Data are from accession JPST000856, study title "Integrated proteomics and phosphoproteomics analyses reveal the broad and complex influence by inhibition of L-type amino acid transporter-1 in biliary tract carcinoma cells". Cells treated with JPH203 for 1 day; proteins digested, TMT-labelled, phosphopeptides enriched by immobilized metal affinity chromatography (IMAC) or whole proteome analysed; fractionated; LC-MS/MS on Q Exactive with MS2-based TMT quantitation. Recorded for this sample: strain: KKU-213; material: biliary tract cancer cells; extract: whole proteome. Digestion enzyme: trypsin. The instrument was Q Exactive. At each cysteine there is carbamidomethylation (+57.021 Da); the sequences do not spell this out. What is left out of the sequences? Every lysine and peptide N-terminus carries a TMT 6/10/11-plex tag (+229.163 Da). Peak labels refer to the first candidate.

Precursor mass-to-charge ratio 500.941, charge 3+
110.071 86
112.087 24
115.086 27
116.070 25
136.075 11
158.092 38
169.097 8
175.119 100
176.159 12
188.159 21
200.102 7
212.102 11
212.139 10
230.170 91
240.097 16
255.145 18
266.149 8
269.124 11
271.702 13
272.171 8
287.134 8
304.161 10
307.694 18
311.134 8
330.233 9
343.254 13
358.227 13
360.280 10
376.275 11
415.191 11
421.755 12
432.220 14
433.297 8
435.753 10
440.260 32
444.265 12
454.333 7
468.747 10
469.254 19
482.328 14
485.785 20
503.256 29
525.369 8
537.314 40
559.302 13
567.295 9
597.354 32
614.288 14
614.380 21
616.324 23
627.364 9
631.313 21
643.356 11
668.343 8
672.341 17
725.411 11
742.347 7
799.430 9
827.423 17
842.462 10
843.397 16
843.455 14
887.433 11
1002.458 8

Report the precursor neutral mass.
1499.801 Da, where the mass equals 3 times (m/z − 1.00728).

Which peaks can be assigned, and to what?
- 175.119: y1
- 304.161: y2
- 432.220: y3
- 503.256: y4
- 631.313: y5
- 887.433: y7
- 1002.458: y8
- 343.254: b1
- 614.380: b3
- 307.694: b3^2
- 435.753: b5^2
- 158.092: y1-NH3
- 287.134: y2-NH3
- 415.191: y3-NH3
- 614.288: y5-NH3
- 742.347: y6-NH3
- 482.328: b2-NH3
- 597.354: b3-NH3
- 725.411: b4-NH3
- 112.087: Imm-R-NH3
- 230.170: whole tag

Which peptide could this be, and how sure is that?
LRDQQQAQER
Probability: 0.99
Also possible: none found

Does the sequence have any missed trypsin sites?
Missed cleavages: 1; C-terminal to R2.

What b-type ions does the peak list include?
b1, b3 and b5.

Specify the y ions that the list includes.
y1, y2, y3, y4, y5, y7 and y8.

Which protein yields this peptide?
Caspase recruitment domain-containing protein 10 (CARD10, Q9BWT7), residues 175 to 184.